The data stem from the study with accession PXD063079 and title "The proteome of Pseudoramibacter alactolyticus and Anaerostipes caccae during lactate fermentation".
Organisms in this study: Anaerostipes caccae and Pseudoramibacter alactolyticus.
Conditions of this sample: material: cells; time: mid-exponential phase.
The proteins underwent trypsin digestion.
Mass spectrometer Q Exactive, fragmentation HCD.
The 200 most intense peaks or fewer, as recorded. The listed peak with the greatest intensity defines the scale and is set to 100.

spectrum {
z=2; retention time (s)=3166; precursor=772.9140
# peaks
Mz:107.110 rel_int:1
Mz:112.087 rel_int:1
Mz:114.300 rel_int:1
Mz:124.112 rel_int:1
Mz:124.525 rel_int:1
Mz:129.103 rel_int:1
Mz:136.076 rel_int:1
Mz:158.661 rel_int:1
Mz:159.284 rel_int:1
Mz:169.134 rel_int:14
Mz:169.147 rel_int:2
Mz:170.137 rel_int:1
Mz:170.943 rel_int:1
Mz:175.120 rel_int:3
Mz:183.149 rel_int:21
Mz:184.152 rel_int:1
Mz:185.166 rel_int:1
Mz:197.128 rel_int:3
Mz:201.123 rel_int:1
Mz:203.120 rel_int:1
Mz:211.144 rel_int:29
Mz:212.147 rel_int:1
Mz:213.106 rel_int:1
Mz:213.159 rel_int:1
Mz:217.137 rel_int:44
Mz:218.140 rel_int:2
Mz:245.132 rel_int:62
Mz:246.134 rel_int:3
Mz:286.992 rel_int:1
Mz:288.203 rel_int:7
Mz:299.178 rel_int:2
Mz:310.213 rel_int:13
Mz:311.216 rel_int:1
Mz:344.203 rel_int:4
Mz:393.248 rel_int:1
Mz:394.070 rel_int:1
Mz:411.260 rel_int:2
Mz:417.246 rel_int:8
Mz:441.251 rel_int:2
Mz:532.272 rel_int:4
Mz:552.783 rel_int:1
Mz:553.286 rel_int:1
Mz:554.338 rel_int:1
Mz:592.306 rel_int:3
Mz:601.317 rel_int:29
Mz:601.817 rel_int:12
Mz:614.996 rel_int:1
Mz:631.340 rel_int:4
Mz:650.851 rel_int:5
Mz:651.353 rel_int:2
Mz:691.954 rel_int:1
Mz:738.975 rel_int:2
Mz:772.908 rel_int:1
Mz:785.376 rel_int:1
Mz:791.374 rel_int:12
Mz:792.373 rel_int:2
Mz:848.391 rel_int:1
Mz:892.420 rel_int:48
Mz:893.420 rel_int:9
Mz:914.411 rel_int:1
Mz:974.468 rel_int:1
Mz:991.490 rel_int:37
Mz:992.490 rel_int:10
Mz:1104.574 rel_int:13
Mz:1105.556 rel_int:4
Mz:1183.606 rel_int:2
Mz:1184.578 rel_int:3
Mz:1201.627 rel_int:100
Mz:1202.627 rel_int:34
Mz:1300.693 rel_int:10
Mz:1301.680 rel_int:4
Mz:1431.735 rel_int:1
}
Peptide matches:
* IMVPLVTC(+57.02)VDELR (99%)
Modified residues: carbamidomethylation on C8
Elemental formula: C67H117N17O20S2
Calculated monoisotopic mass: 1543.8102 Da
Precursor mass error: +2.1 ppm
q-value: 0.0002
Protein match: Phosphoenolpyruvate-protein phosphotransferase (ptsP, B0MJA7)
Observed mass: 1543.813 Da
Order not shown by the fragments: none
Interpreted peaks:
175.120  y_1 +R
288.203  y_2 +L
417.246  y_3 +E
532.272  y_4 +D
631.340  y_5 +V
791.374  y_6 +C(+57.02)
892.420  y_7 +T
991.490  y_8 +V
1104.574  y_9 +L
1201.627  y_10 +P
601.317  y_10 2+
1300.693  y_11 +V
650.851  y_11 2+
1431.735  y_12 +M
245.132  b_2 +IM
344.203  b_3 +V
441.251  b_4 +P
554.338  b_5 +L
974.468  y_8-NH3
1183.606  y_10-H2O
592.306  y_10-H2O 2+
217.137  a_2
772.908  prec 2+
169.134  internal VP-CO
183.149  internal PL-CO
185.166  internal LV-CO
197.128  internal VP
201.123  internal VT
211.144  internal PL
213.159  internal LV
310.213  internal VPL
411.260  internal PLVT
112.087  immonium R-NH3
170.137  internal VP-CO iso1
184.152  internal PL-CO iso1
212.147  internal PL iso1
218.140  a_2 iso1
246.134  b_2 iso1
311.216  internal VPL iso1
601.817  y_10 2+ iso1
651.353  y_11 2+ iso1
792.373  y_6 iso1
893.420  y_7 iso1
992.490  y_8 iso1
1202.627  y_10 iso1